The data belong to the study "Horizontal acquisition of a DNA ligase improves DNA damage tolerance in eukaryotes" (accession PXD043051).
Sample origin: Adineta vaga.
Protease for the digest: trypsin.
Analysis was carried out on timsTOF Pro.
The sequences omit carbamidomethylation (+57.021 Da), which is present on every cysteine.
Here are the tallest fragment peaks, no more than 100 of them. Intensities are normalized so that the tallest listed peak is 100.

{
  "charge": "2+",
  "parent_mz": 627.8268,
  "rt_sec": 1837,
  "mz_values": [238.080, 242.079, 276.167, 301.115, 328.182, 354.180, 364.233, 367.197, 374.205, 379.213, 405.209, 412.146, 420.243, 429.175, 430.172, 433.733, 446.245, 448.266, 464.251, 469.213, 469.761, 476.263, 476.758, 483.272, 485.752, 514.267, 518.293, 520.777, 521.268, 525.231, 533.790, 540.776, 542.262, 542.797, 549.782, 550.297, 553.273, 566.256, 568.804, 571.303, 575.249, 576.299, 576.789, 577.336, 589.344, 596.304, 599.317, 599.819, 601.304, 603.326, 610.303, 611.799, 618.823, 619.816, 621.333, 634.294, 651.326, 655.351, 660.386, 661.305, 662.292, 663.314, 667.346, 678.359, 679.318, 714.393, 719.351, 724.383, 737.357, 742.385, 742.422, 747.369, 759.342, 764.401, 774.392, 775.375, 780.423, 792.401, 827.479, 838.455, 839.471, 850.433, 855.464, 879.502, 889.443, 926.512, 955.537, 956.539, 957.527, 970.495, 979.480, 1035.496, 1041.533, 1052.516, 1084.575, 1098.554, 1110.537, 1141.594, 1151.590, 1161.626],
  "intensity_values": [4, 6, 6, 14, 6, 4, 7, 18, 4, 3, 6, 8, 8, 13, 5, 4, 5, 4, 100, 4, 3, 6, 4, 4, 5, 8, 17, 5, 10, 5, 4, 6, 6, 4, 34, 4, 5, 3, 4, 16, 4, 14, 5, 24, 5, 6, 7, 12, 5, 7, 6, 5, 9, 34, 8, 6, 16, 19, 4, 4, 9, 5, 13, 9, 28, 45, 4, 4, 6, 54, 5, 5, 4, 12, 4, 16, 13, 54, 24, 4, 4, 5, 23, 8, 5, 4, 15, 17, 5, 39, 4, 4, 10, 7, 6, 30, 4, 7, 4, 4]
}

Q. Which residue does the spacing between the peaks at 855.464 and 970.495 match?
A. Observed difference: 115.031. Matching residue: aspartate (D). Residue mass: 115.027.

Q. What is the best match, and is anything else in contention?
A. GVGADLSHIETR
Match probability: 99%
Also possible: -

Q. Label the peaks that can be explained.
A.
| m/z | ion |
|---|---|
| 276.167 | y2 |
| 405.209 | y3 |
| 518.293 | y4 |
| 655.351 | y5 |
| 742.385 | y6 |
| 855.464 | y7 |
| 970.495 | y8 |
| 485.752 | y8^2 |
| 1041.533 | y9 |
| 521.268 | y9^2 |
| 1098.554 | y10 |
| 549.782 | y10^2 |
| 599.317 | y11^2 |
| 737.357 | b8 |
| 850.433 | b9 |
| 979.480 | b10 |
| 540.776 | b11^2 |
| 724.383 | y6-18 |
| 719.351 | b8-18 |
| 618.823 | parent-18^2 |